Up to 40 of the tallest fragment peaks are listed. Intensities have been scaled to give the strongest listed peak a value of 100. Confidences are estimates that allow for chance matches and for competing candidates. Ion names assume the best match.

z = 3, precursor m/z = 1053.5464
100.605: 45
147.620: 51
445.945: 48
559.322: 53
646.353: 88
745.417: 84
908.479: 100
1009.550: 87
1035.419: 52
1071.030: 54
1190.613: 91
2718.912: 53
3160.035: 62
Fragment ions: 559.322: y5, 646.353: y6 +S, 745.417: y7 +V, 908.479: y8 +Y, 1009.550: y9 +T, 1190.613: b11
Best hit: LLADNAHDLINIFDENLDLTYVSPSVTR
ID confidence: 60%
Runners-up: something else, 40%

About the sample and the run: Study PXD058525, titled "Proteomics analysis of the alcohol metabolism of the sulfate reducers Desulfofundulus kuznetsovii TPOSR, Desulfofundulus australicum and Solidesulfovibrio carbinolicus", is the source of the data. Recorded for this sample: material: cells; genotype: wild type; treatment: electron donor: methanol; dose: 20 mM; medium: sulfate basal medium with cobalt and vitamin B12; time: mid-exponential phase. Digestion was done with trypsin. Instrument = Orbitrap Exploris 480; fragmentation = HCD.